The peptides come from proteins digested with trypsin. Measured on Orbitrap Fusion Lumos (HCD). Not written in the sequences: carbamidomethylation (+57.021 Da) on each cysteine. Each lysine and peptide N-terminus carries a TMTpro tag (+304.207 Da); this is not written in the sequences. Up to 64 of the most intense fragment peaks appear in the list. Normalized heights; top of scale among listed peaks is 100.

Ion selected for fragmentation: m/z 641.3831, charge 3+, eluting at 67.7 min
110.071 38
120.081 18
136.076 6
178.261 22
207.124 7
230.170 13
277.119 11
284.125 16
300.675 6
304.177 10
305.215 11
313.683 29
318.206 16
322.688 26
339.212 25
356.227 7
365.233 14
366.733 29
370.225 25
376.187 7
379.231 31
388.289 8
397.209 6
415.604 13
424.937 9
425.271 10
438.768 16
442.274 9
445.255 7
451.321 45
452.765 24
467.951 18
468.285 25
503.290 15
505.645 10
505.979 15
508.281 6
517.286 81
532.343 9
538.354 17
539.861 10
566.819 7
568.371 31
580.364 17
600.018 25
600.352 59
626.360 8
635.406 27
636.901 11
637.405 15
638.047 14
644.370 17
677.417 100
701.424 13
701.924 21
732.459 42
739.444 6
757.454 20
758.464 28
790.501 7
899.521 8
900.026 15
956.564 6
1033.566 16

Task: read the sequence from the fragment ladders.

Precursor: m/z 641.3831; charge: 3+; neutral mass: 1921.127 Da.

y ladder, read from the C-terminal end, beginning with water plus a proton (19.018):
y1 451.321: +432.303 = K(+304.21)
y2 580.364: +129.043 = E
y3 677.417: +97.053 = P
y4 790.501: +113.084 = L/I
Difference between MH+ and the last y ion: 1131.63 = residues left unassigned

b ladder as read from the N-terminus, with a proton (1.007) as the base:
b1 442.274: +441.267 = H with the terminal +304.21
b3 644.370: +202.096 = a gap consistent with A + M, or T + T
b4 757.454: +113.084 = L/I
b6 1033.566: +276.112 = a gap consistent with E + F

Given the precursor mass, the b ion at 1033.566 and the y ion at 790.501 break bonds that are 99.08 apart: V

Sequence with mass gaps: H[gap 202.096]L[gap 276.112]VLPEK. Each L may be isoleucine.

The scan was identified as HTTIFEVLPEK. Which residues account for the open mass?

202.096: TT, 202.095 by calculation
276.112: FE, 276.111 by calculation
Whole peptide: calculated 1921.117 Da, measured 1921.127.

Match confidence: 99%
Matched peaks: imm(H) = 110.071 | imm(F) = 120.081 | int(FE) = 277.119 | cleaved tag = 305.215 | b3-H2O++ = 313.683 | b3++ = 322.688 | y3++ = 339.212 | b4-H2O++ = 370.225 | int(FEV) = 376.187 | b4++ = 379.231 | b1+ = 442.274 | y1+ = 451.321 | b5++ = 452.765 | b6-H2O++ = 508.281 | b6++ = 517.286 | b7++ = 566.819 | y2+ = 580.364 | b3-H2O+ = 626.360 | b3+ = 644.370 | y3+ = 677.417 | b4-H2O+ = 739.444 | b4+ = 757.454 | y4+ = 790.501 | b6+ = 1033.566